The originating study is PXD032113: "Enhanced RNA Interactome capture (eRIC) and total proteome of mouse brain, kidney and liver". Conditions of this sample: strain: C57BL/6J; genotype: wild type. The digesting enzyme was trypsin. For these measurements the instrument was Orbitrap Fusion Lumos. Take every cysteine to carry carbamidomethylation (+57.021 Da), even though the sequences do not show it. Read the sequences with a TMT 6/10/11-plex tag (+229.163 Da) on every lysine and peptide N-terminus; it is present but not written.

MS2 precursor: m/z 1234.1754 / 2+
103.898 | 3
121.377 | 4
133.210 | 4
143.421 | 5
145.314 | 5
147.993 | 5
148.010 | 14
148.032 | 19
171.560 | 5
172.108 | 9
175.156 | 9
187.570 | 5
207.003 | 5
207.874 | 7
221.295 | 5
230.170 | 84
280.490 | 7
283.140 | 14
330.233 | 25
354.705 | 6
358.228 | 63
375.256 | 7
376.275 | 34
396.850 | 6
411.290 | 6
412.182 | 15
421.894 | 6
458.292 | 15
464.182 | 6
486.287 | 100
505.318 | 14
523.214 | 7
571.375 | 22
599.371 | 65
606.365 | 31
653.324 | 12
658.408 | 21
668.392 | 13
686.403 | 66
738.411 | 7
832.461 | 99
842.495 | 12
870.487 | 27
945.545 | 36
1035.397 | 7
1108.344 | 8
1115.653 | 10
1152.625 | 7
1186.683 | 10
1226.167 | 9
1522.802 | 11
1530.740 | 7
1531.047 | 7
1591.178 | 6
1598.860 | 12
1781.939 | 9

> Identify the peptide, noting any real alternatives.
QQLSPSPGQEAGILPETEK
Probability correct: 99%

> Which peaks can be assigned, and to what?
486.287: b2, 832.461: y5, 230.170: tag ion, 686.403: b4, 599.371: b3, 358.228: b1, 945.545: y6, 376.275: y1, 606.365: y3, 870.487: b6, 330.233: a1, 571.375: a3, 658.408: a4, 412.182: int PGQE, 458.292: a2, 505.318: y2, 283.140: int PGQ, 668.392: b4-H2O, 842.495: a6, 1522.802: b13, 1115.653: y8, 1186.683: y9, 1781.939: y15, 1152.625: b9